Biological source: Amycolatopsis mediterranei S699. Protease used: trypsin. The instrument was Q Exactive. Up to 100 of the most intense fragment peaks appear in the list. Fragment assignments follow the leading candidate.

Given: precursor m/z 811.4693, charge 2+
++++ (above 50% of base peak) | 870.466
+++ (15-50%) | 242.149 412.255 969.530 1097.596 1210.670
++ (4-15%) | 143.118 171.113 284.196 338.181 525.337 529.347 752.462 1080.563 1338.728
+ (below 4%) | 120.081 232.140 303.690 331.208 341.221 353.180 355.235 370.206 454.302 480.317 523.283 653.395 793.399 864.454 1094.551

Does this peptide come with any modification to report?
No, none.

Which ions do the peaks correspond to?
y2 at 232.140; y3 at 331.208; y5 at 529.347; y8 at 870.466; y9 at 969.530; y10 at 1097.596; y11 at 1210.670; y12 at 1338.728; b2 at 171.113; b3 at 284.196; b4 at 412.255; b5 at 525.337; b6 at 653.395; b7 at 752.462; y10-NH3 at 1080.563; a2 at 143.118; IQ internal at 242.149; VIQ internal at 341.221; IQL internal at 355.235; QLQ internal at 370.206; VIQL internal at 454.302

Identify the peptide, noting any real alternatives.
1) AVIQLQVPEDVVVGR 99%